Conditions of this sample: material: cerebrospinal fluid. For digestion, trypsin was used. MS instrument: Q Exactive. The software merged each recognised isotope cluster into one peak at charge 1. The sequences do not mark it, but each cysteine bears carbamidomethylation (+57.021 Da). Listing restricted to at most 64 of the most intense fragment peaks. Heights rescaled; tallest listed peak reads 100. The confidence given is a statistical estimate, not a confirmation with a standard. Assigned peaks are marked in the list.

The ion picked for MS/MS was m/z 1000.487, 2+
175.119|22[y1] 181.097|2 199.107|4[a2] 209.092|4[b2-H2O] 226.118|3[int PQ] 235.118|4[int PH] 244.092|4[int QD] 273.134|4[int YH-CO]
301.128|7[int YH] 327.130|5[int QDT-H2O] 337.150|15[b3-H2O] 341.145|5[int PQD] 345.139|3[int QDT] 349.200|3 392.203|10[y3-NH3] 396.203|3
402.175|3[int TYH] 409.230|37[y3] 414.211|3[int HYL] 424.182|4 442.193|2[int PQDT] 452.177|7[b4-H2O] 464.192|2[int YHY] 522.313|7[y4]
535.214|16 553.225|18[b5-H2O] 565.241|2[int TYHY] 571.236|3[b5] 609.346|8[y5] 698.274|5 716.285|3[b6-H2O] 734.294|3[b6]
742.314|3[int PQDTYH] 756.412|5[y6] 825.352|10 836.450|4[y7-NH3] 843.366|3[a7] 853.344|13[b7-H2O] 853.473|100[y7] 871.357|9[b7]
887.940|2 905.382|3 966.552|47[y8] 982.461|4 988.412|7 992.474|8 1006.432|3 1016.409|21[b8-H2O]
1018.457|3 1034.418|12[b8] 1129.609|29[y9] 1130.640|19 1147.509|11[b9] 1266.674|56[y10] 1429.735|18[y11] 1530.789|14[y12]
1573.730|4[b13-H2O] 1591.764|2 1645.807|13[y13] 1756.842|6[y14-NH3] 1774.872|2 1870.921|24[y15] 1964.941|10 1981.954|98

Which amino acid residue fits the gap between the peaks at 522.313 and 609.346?
Peak-to-peak difference 87.033; matches serine (S), residue mass 87.032.

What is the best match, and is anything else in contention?
EPQDTYHYLPFSLPHR, probability 99%

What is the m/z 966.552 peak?
m/z 966.552: y8, the last 8 residues (LPFSLPHR), charge 1+.